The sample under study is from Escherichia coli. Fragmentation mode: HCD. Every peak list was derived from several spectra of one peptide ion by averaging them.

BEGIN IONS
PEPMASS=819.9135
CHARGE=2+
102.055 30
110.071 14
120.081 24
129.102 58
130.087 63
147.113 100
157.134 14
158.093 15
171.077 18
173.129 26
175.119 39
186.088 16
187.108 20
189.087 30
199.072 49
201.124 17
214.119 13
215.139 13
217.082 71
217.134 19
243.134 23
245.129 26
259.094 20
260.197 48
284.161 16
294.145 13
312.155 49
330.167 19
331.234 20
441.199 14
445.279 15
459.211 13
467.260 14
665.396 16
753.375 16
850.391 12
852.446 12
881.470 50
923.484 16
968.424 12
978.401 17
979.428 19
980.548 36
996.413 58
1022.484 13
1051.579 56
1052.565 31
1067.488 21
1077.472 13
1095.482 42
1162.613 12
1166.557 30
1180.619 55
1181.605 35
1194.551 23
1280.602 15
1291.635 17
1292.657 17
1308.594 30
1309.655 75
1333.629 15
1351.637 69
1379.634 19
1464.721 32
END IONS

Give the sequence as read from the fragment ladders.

The 2+ precursor ion, m/z 819.9135, has neutral mass 1637.812 Da.

With water plus a proton (19.018) as the starting point, the y ladder from the C-terminus reads:
y1 147.113: +128.095 = K
y2 260.197: +113.084 = L/I
y3 331.234: +71.037 = A
y4 445.279: +114.045 = N
y ion 881.470: +436.191 = a gap of unknown composition
y ion 980.548: +99.078 = V
y ion 1051.579: +71.031 = A
y ion 1180.619: +129.040 = E
y ion 1309.655: +129.036 = E
From the final y ion to the full peptide (MH+): 329.16 = a gap of unknown composition

b ladder from the N-terminus, baseline proton = 1.007:
b2 217.082: +216.075 = a gap, perhaps C + L/I, or D + T, or E + S
b3 330.167: +113.085 = L/I
b4 459.211: +129.044 = E
b ion 996.413: +537.202 = a gap of unknown composition
b ion 1095.482: +99.069 = V
b ion 1194.551: +99.069 = V
b ion 1308.594: +114.043 = N
b ion 1379.634: +71.040 = A
Gap between the last b ion and the whole peptide (MH+, less water): 241.18 = a gap, perhaps K + L/I

From b 996.413, y 881.470 and the neutral mass: 238.06 = a gap of unknown composition

Partial sequence: <gap 216.075>LEEAV<gap 238.06>VVNALK. Mass does not tell L from I, so L stands for either.

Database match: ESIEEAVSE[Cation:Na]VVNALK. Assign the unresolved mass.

ES weighs 216.075, for the gap of 216.075.
SE[Cation:Na] weighs 238.057, for the gap of 238.06.
Whole peptide: calculated 1637.812 Da, measured 1637.812.

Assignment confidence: 99%
Assigned peaks: [(147.11, "y_1"), (260.20, "y_2"), (331.23, "y_3"), (445.28, "y_4"), (881.47, "y_8"), (980.55, "y_9"), (1051.58, "y_10"), (1180.62, "y_11"), (1309.66, "y_12"), (217.08, "b_2"), (330.17, "b_3"), (459.21, "b_4"), (996.41, "b_9"), (1095.48, "b_10"), (1194.55, "b_11"), (1308.59, "b_12"), (1379.63, "b_13"), (129.10, "y_1-H2O"), (130.09, "y_1-NH3"), (1162.61, "y_11-H2O"), (199.07, "b_2-H2O"), (312.16, "b_3-H2O"), (441.20, "b_4-H2O"), (978.40, "b_9-H2O"), (1077.47, "b_10-H2O"), (102.06, "a_1"), (189.09, "a_2"), (968.42, "a_9"), (1067.49, "a_10"), (1166.56, "a_11"), (1280.60, "a_12"), (1351.64, "a_13"), (158.09, "int(NA-CO)"), (173.13, "int(SI-CO)"), (186.09, "int(NA)"), (187.11, "int(VS)"), (201.12, "int(SI)"), (214.12, "int(VN)"), (215.14, "int(IE-CO)"), (243.13, "int(IE)"), (259.09, "int(EE)"), (1052.57, "y_10 iso1"), (1181.61, "y_11 iso1")]